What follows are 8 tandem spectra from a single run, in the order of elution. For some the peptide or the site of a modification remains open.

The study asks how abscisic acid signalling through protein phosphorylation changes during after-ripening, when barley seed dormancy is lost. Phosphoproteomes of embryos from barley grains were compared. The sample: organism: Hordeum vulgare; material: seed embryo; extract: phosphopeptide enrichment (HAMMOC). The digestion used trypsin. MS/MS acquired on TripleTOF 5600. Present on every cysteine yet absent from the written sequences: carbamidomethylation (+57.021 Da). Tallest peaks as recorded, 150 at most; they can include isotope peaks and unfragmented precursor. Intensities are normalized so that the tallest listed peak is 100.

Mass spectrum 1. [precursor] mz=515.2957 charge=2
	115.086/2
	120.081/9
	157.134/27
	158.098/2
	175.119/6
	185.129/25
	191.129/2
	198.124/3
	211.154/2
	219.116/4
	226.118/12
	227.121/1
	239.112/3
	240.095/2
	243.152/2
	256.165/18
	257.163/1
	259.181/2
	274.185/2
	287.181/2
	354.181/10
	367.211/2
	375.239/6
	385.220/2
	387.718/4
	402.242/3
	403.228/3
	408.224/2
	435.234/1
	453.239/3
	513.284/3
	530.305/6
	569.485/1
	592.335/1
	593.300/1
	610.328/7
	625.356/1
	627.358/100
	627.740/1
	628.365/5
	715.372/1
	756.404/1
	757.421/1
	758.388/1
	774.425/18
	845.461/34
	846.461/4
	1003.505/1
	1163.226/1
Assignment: ALAFPQQVR (very strong, 99%)
Modified residues: none
Calculated mass: 1028.5767 Da
Neutral mass: 1028.577 Da
Assigned peaks: [(627.358, "y5+"), (845.461, "y7+"), (157.134, "a2+"), (185.129, "b2+"), (256.165, "b3+"), (774.425, "y6+"), (226.118, "internal PQ"), (120.081, "imm(F)"), (610.328, "b6-H2O+"), (375.239, "a4+"), (175.119, "y1+"), (530.305, "y4+"), (628.365, "y5+ M+1"), (387.718, "y6++"), (846.461, "y7+ M+1"), (402.242, "y3+"), (198.124, "internal PQ-CO"), (513.284, "y4-NH3+"), (403.228, "b4+"), (385.220, "b4-H2O+"), (274.185, "y2+"), (756.404, "b7+"), (227.121, "internal PQ M+1"), (257.163, "y2-NH3+")]

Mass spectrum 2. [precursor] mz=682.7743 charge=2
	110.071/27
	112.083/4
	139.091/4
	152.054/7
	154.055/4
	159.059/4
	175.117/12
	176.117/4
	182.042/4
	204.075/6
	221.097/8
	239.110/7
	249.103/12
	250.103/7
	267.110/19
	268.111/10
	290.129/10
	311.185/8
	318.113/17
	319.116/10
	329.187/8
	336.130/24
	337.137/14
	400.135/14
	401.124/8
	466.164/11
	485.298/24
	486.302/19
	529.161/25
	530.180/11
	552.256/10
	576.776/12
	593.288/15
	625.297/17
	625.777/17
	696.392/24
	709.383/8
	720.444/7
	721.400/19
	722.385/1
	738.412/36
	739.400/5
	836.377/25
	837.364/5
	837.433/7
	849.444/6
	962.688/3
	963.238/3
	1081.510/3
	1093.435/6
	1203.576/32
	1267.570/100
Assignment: DM(+15.99)HEPSS(+79.97)PGRR (moderate, 75%); else DM(+15.99)HEPS(+79.97)SPGRR (very weak, 15%)
Too few site-determining ions to place the modification firmly.
Neutral mass: 1363.534 Da
Assigned peaks for the first candidate: [(738.412, "y7-H3PO4+"), (110.071, "imm(H)"), (529.161, "b4+"), (836.377, "y7+"), (336.130, "b3-CH4SO+"), (485.298, "y4+"), (400.135, "b3+"), (175.117, "y1+"), (311.185, "internal PGR")]

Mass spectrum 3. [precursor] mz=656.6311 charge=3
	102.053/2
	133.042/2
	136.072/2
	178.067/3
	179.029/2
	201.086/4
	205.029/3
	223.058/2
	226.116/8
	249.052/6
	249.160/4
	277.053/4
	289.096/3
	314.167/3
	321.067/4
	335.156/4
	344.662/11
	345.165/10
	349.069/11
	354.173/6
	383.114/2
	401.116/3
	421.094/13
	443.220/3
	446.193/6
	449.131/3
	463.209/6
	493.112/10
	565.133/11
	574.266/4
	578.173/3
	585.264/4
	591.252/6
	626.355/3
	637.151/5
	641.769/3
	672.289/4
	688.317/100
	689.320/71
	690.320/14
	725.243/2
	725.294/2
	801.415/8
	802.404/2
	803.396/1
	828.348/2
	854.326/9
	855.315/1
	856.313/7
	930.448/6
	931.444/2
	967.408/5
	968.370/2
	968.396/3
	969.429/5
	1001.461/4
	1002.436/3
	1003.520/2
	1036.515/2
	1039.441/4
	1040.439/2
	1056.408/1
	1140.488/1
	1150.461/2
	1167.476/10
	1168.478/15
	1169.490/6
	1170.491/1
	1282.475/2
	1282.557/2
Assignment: LYCCQELAEIPQQCR (strong, 90%)
Modified residues: only the fixed ones
Calculated mass: 1966.8699 Da
Neutral mass: 1966.871 Da
Assigned peaks: [(688.317, "y5+"), (689.320, "y5+ M+1"), (690.320, "y5+ M+2"), (344.662, "y5++"), (1167.476, "b9+"), (345.165, "y5++ M+1"), (854.326, "b6+"), (801.415, "y6+"), (463.209, "y3+"), (930.448, "y7+"), (967.408, "b7+"), (201.086, "internal AE"), (321.067, "internal CC"), (249.160, "a2+"), (335.156, "y2+"), (289.096, "internal CQ"), (578.173, "internal CCQE"), (449.131, "internal CCQ"), (1150.461, "b9-NH3+"), (931.444, "y7+ M+1"), (133.042, "imm(C(cam))")]

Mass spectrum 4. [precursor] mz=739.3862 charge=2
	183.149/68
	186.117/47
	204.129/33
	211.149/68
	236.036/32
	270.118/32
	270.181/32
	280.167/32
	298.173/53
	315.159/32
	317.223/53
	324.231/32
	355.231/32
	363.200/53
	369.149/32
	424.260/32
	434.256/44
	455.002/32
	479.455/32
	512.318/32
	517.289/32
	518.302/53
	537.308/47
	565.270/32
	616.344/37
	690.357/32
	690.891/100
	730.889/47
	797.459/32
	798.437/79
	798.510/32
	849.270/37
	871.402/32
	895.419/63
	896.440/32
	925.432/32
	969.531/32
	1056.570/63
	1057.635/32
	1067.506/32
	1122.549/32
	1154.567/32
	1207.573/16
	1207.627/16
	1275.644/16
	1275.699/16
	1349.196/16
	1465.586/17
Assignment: LPLSTAPS(+79.97)SNLIGK (weak, 45%); else LPLST(+79.97)APSSNLIGK (very weak, 25%); else LPLSTAPSS(+79.97)NLIGK (very weak, 20%)
Too few site-determining ions to place the modification firmly.
Neutral mass: 1476.758 Da
Assigned peaks for the first candidate: [(183.149, "a2+"), (211.149, "b2+"), (1056.570, "y11-H3PO4+"), (895.419, "y8+"), (317.223, "y3+"), (730.889, "p-NH3++"), (324.231, "b3+"), (512.318, "b5+"), (797.459, "y8-H3PO4+"), (969.531, "y10-H3PO4+"), (1067.506, "y10+"), (1154.567, "y11+")]

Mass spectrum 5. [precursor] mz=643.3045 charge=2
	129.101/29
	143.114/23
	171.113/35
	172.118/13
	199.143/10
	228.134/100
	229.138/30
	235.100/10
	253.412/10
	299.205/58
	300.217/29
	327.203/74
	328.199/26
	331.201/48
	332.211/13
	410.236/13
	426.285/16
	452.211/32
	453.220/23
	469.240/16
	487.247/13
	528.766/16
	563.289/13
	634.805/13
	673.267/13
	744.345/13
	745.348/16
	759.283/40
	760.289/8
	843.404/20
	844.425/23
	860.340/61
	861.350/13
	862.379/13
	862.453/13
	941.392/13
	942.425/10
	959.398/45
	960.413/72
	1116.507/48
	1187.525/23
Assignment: VAGVVTSSSS(+79.97)PSK (moderate, 70%); else VAGVVTSSS(+79.97)SPSK (very weak, 20%)
Too few site-determining ions to place the modification firmly.
Neutral mass: 1284.594 Da
Assigned peaks for the first candidate: [(228.134, "b3+"), (327.203, "b4+"), (860.340, "y8+"), (299.205, "a4+"), (331.201, "y3+"), (959.398, "y9+"), (759.283, "y7+"), (171.113, "b2+"), (229.138, "b3+ M+1"), (129.101, "y1-H2O+"), (941.392, "y9-H2O+"), (487.247, "y5-H3PO4+"), (861.350, "y8+ M+1"), (199.143, "internal VV"), (760.289, "y7+ M+1")]

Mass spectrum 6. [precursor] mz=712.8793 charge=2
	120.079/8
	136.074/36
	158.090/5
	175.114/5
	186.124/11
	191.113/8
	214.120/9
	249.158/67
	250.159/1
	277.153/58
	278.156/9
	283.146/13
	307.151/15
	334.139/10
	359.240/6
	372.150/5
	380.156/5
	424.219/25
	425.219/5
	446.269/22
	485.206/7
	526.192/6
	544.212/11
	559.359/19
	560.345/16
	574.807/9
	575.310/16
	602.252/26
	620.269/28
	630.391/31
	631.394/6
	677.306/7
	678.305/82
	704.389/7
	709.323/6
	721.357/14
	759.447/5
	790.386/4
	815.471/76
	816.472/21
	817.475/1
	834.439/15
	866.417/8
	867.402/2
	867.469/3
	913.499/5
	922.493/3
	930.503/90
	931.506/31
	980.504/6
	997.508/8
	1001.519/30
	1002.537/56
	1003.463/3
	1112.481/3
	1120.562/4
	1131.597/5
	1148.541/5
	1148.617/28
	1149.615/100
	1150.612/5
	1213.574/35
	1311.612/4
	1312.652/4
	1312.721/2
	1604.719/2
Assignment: IYFADGQALSALR (very strong, 99%)
Modified residues: none
Calculated mass: 1423.7460 Da
Neutral mass: 1423.744 Da
Assigned peaks: [(930.503, "y9+"), (815.471, "y8+"), (249.158, "a2+"), (277.153, "b2+"), (136.074, "imm(Y)"), (630.391, "y6+"), (931.506, "y9+ M+1"), (1001.519, "y10+"), (1148.617, "y11+"), (424.219, "b3+"), (446.269, "y4+"), (816.472, "y8+ M+1"), (559.359, "y5+"), (334.139, "internal FAD"), (574.807, "y11++"), (278.156, "b2+ M+1"), (120.079, "imm(F)"), (866.417, "b8+"), (359.240, "y3+"), (631.394, "y6+ M+1"), (372.150, "internal ADGQ"), (425.219, "b3+ M+1"), (158.090, "y1-NH3+"), (1131.597, "y11-NH3+"), (250.159, "a2+ M+1"), (817.475, "y8+ M+2")]
Apparently also in the isolation window: NVTDYITDVVCK (2+), giving b2+ 214.120, y6+ 721.357, y7+ 834.439, y8+ 997.508, y10+ 1213.574, y11+ 1312.652

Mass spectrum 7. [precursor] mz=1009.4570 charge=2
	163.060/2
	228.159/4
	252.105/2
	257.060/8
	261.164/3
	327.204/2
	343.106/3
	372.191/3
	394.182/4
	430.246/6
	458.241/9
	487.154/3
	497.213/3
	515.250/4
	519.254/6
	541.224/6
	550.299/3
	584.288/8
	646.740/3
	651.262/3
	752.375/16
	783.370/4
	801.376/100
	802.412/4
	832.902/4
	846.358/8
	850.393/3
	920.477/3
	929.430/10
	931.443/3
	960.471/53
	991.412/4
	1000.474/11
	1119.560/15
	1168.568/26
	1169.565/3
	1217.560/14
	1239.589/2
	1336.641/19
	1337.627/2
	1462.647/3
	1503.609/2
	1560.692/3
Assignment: VGVAMGS(+79.97)PAPAAQPGQEENK (strong, 90%)
Modified residues: phosphorylation on S7
Calculated mass: 2016.8976 Da
Neutral mass: 2016.899 Da
Assigned peaks: [(801.376, "y7+"), (960.471, "p-H3PO4++"), (1168.568, "y11+"), (1336.641, "y13+"), (752.375, "b9-H3PO4+"), (1119.560, "b13-H3PO4+"), (1217.560, "b13+"), (1000.474, "y9+"), (929.430, "y8+"), (458.241, "b5+"), (584.288, "b7-H3PO4+"), (846.358, "y16++"), (430.246, "a5+"), (541.224, "internal PGQEE"), (783.370, "y7-H2O+"), (832.902, "y17-H3PO4++"), (372.191, "y3-H2O+"), (920.477, "b11-H3PO4+"), (1169.565, "y11+ M+1"), (1560.692, "y15+"), (327.204, "b4+"), (1239.589, "y12+")]

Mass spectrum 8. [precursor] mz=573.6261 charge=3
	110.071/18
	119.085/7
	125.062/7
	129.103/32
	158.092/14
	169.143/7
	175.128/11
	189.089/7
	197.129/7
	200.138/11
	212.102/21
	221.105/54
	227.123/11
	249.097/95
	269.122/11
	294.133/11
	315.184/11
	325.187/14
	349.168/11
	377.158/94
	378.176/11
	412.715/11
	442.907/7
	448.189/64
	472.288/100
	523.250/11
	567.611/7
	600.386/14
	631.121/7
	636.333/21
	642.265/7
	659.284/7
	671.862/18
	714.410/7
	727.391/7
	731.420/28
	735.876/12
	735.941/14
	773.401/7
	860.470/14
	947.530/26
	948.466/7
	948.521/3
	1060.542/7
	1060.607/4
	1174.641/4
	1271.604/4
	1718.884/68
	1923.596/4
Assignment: (-17.03)-QHQAPNISEMKPVTR (very strong, 99%)
Modified residues: cyclisation to pyroglutamate on the N-terminus
Calculated mass: 1717.8570 Da
Neutral mass: 1717.856 Da
Assigned peaks: [(472.288, "y4+"), (249.097, "b2+"), (377.158, "b3+"), (448.189, "b4+"), (221.105, "a2+"), (731.420, "y6+"), (212.102, "internal PN"), (636.333, "y11++"), (110.071, "imm(H)"), (671.862, "y12++"), (325.187, "internal PNI"), (860.470, "y7+"), (158.092, "y1-NH3+"), (600.386, "y5+"), (735.876, "y13++"), (349.168, "a3+"), (378.176, "b7-NH3++"), (197.129, "internal PV"), (567.611, "p-H2O+++"), (642.265, "b6-NH3+"), (659.284, "b6+"), (714.410, "y6-NH3+"), (727.391, "y13-NH3++"), (1174.641, "y10+")]